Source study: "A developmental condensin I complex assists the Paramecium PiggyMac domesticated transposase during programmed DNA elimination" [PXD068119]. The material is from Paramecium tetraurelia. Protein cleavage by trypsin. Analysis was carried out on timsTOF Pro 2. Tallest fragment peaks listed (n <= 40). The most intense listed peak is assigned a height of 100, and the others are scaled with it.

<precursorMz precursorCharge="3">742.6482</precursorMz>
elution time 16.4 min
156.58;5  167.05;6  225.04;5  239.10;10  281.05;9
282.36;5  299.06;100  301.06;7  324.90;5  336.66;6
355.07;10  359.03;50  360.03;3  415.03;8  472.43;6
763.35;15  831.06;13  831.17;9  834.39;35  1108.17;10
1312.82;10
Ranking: {"DKDC[Carbamidomethyl]QDFSGTTHAAC[Carbamidomethyl]QTQR": "weak, 60%", "another sequence or form": "weak, 40%"}
Labelled peaks:
156.58;5(n/a)  167.05;6(n/a)  225.04;5(n/a)  239.10;10(n/a)  281.05;9(n/a)
282.36;5(n/a)  299.06;100(n/a)  301.06;7(n/a)  324.90;5(n/a)  336.66;6(n/a)
355.07;10(n/a)  359.03;50(n/a)  360.03;3(n/a)  415.03;8(n/a)  472.43;6(n/a)
763.35;15(y6)  831.06;13(n/a)  831.17;9(n/a)  834.39;35(y7)  1108.17;10(n/a)
1312.82;10(n/a)